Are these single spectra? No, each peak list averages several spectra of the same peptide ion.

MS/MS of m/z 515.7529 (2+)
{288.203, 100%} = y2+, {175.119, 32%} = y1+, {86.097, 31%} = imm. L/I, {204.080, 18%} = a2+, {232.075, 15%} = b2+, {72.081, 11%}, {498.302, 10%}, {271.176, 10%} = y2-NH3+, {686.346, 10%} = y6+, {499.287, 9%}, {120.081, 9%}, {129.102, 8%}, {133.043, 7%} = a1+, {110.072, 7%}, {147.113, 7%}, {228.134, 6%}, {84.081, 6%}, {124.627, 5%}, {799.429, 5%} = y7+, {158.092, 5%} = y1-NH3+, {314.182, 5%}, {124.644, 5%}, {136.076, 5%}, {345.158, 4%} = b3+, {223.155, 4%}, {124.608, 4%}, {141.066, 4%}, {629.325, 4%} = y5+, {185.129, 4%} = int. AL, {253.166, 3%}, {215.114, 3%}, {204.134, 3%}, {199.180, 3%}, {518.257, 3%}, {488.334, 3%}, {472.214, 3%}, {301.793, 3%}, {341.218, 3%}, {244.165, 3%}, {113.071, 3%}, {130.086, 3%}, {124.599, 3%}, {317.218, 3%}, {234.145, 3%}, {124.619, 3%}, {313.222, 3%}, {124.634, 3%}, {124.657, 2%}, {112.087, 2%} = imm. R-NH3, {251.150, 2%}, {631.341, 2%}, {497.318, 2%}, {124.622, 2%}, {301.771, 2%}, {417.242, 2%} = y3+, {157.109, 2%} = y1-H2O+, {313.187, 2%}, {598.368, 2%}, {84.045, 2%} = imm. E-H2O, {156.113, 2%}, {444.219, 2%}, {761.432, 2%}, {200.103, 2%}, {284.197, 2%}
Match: C(cam)ALGPDELR
Conf.: 99%
Mods: carbamidomethylation on C1
Calculated mass: 1029.4913 Da
Residues the ladder does not order: C1-A2, P5-D6

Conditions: The sample comes from Escherichia coli. Precursor fragmentation: HCD.